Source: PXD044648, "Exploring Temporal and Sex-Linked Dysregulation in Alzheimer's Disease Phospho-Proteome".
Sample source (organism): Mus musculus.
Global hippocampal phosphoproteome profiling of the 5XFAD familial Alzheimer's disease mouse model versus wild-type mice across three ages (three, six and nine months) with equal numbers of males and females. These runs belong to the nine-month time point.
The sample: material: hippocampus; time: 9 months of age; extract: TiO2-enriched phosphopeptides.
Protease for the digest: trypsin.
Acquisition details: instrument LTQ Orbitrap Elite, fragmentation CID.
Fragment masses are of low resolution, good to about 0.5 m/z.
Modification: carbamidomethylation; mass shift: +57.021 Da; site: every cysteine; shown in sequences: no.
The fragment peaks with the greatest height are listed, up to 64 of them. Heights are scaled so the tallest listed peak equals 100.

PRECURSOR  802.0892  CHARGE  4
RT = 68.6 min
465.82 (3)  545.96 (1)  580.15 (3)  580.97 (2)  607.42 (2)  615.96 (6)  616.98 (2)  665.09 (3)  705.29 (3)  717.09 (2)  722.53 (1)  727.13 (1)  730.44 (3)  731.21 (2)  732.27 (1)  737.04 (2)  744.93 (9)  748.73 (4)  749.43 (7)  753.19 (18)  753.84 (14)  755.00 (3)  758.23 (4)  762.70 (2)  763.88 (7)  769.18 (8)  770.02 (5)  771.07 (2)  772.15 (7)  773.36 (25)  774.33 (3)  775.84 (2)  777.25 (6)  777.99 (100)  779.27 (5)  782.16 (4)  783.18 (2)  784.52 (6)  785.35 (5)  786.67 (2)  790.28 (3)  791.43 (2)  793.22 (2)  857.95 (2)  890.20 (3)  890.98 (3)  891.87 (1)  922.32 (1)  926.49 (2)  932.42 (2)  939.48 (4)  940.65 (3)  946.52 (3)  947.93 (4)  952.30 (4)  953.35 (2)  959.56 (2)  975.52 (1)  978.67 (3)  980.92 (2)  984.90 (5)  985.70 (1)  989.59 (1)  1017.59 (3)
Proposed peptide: RPWPQHQCS(+79.97)APADLGYEGRVDS(+79.97)FTDR (confidence 60%); alternatively RPWPQHQCS(+79.97)APADLGYEGRVDSFT(+79.97)DR (confidence 30%)
Protein match: Protein phosphatase 1E (Ppm1e, Q80TL0); Position in protein: 524-549; Observed mass: 3204.328 Da
Fragment matches, taking the likeliest candidate:
ion	m/z
y5	705.29
y5-H3PO4	607.42
b10-H3PO4 2+	615.96
p-H3PO4 4+	777.99